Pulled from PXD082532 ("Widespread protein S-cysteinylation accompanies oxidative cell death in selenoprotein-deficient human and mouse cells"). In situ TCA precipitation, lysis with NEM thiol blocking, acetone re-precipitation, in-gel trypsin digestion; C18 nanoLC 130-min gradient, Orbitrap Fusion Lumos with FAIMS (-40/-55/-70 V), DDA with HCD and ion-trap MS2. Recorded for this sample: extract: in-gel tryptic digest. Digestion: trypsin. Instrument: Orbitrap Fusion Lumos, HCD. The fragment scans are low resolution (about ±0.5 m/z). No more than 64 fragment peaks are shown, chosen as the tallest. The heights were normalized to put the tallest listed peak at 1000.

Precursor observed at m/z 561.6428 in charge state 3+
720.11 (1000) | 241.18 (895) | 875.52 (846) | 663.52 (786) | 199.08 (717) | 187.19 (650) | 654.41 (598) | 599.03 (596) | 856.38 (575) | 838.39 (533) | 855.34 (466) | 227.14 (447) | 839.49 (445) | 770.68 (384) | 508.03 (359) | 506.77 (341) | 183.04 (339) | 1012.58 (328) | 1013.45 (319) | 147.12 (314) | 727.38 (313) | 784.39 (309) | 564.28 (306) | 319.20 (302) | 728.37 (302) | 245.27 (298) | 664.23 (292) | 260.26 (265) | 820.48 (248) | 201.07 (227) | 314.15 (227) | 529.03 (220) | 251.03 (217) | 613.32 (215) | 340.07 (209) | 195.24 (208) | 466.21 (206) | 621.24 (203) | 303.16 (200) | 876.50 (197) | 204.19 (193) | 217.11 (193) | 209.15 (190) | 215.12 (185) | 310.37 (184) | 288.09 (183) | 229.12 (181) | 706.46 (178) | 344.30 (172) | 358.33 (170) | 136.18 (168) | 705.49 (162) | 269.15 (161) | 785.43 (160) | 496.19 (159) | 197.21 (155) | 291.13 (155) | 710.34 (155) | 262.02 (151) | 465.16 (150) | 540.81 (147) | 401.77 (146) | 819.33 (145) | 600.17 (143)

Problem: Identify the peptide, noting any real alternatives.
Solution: {"[Acetyl]-TTIEAIHGLMSQVIK": "85%"}

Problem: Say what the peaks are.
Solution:
y13(2+): 720.11
y8: 875.52
y12(2+): 663.52
y11(2+) or b11(2+): 599.03
b2-18: 227.14
y14(2+): 770.68
y9(2+): 506.77
y9: 1012.58
y1: 147.12
b2: 245.27
y2: 260.26
y8 isotope: 876.50
a2: 217.11
b3: 358.33
y6: 705.49

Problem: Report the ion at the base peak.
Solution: What appears at m/z 720.11 is y13(2+), namely the last 13 residues (IEAIHGLMSQVIK), charge 2+.

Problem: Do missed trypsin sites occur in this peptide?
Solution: The peptide contains none.